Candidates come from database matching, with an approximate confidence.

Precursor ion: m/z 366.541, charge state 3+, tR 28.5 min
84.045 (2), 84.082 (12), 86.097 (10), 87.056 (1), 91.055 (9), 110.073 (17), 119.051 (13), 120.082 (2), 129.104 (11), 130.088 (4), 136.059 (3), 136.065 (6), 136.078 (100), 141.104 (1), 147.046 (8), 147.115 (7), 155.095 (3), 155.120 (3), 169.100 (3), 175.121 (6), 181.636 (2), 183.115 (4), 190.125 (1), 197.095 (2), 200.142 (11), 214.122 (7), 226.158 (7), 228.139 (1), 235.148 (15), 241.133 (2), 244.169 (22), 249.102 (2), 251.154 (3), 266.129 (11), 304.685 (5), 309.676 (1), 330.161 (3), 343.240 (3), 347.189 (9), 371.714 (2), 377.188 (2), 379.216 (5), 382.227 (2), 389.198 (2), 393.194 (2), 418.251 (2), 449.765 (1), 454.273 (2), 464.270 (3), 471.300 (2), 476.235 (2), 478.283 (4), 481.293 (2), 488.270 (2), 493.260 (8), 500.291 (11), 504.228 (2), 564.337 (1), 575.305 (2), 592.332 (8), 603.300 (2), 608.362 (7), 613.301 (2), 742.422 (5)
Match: YVNIHQVPK (firm)
Modified residues: none; Molecular formula: C51H80N14O13; Theoretical neutral mass: 1096.6029 Da; Cleavages seen: 7 of 8; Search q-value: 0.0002; Source protein: Large ribosomal subunit protein uL5c (RPL5, O04603); Location: 77-85; Protein's organism: Arabidopsis thaliana; Observed mass: 1096.601 Da; Order taken from the database: Y1-V2
Assignments: immonium Q-NH3 at 84.045 | immonium K-NH3 at 84.082 | immonium L/I at 86.097 | immonium N at 87.056 | immonium H at 110.073 | y1-H2O at 129.104 | y1-NH3 at 130.088 | immonium Y at 136.078 | y1 at 147.115 | int. NI-CO at 200.142 | int. VN at 214.122 | y2-H2O at 226.158 | int. NI at 228.139 | a2 at 235.148 | y2 at 244.169 | int. IH at 251.154 | int. HQ at 266.129 | y5^2 at 304.685 | y3 at 343.240 | b3 at 377.188 | int. IHQ at 379.216 | y7^2 at 418.251 | y4-NH3 at 454.273 | int. VNIH at 464.270 | y4 at 471.300 | int. IHQV at 478.283 | int. NIHQ at 493.260 | y5 at 608.362

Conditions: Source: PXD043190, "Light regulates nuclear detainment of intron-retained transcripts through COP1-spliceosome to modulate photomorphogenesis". The sample comes from Arabidopsis thaliana. Experimental condition: genotype: DCS3 overexpression (HA tag); treatment: immunoprecipitation bait DCS3 (HA tag). The digest was prepared with trypsin. Fragmentation by HCD; spectra measured on Orbitrap Fusion.